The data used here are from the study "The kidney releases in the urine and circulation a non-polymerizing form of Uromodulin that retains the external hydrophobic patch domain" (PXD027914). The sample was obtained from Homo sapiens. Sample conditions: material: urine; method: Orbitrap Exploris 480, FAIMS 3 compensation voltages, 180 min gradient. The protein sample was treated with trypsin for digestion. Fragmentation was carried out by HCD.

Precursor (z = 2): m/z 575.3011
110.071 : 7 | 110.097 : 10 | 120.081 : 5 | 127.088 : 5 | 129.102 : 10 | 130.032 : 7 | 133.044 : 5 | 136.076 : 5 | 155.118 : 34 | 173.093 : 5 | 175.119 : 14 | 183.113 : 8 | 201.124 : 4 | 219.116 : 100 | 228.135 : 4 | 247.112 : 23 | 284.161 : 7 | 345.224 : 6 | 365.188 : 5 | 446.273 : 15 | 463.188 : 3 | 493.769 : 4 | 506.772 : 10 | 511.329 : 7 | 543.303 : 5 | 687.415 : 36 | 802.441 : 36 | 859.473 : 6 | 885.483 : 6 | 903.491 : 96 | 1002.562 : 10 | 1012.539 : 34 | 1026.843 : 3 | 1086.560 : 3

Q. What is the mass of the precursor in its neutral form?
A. It is 1148.588 Da, since (m/z − 1.00728) × 2 gives that value.

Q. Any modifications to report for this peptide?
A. Reportable modification: yes; oxidation on M1.

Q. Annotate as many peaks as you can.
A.
a2: 219.116
y8: 903.491
y6: 687.415
y7: 802.441
b2: 247.112
y4: 446.273
y1: 175.119
y9: 1002.562
b2-CH4SO: 183.113
b3-CH4SO: 284.161
y8-H2O: 885.483
y3: 345.224
parent-CH4SO^2: 543.303
int(TA): 173.093
int(VT): 201.124
b4: 463.188

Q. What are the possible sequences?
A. M(ox)VTDIQTAVR [very high]

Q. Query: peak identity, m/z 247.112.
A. The ion at m/z 247.112 is b2, corresponding to the first 2 residues (MV), charge 1+.

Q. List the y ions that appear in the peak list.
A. y1, y3, y4, y6, y7, y8 and y9.